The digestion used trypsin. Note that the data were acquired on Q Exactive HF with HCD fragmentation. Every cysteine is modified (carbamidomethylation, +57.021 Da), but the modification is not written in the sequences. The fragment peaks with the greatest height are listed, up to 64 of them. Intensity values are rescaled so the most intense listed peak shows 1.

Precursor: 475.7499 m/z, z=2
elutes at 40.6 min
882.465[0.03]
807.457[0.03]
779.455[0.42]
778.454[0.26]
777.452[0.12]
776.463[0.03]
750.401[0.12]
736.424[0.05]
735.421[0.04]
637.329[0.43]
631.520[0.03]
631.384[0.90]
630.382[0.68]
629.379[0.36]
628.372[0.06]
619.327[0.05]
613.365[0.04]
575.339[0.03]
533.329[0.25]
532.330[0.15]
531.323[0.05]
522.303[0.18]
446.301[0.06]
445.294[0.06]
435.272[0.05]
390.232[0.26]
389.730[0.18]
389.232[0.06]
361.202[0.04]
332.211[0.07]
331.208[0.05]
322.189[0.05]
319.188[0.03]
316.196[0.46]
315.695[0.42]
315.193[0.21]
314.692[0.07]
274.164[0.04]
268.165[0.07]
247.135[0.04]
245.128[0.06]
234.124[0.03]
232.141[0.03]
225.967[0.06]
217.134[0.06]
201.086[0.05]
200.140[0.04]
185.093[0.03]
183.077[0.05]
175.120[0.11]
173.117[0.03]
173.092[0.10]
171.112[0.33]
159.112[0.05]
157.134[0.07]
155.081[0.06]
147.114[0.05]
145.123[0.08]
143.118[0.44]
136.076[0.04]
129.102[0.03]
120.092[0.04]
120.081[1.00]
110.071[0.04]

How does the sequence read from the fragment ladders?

In neutral form, the 2+ precursor at m/z 475.7499 has a mass of 949.485 Da.

y series, read from the C-terminus, starting from water plus a proton (19.018):
y1 175.120: +156.102 = R
y2 322.189: +147.069 = F
y3 435.272: +113.083 = L/I
y4 522.303: +87.031 = S
y5 637.329: +115.026 = D
Subtract the last y ion from the whole peptide (MH+): 313.16 = a stretch that the mass alone does not identify

Partial sequence: <313.16>DSLFR. L = Leu or Ile.

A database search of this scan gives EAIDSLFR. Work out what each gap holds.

The gap of 313.16 is EAI, calculated 313.164.
The peptide's calculated mass is 949.487 Da.

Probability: 99%
Peak identities: 120.081 -> imm. F | 173.092 -> a2 | 175.120 -> y1 | 183.077 -> b2-H2O | 201.086 -> b2 | 322.189 -> y2 | 435.272 -> y3 | 522.303 -> y4 | 619.327 -> y5-H2O | 637.329 -> y5